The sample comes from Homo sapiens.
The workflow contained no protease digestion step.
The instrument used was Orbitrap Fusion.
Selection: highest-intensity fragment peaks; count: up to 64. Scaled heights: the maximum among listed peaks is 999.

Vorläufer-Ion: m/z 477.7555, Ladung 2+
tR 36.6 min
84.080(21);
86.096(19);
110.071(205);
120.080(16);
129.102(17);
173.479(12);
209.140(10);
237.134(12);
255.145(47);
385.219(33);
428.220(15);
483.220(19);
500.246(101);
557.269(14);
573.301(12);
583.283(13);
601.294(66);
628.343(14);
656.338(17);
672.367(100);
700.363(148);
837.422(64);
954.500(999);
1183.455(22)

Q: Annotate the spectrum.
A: 954.500 prec, 110.071 immonium H, 700.363 b6, 500.246 b4, 672.367 a6, 601.294 b5, 837.422 b7, 255.145 y2, 385.219 b3, 86.096 immonium L/I, 483.220 b4-NH3, 583.283 b5-H2O, 573.301 a5, 237.134 y2-H2O

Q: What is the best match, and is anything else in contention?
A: RLDDTVHV, 0.99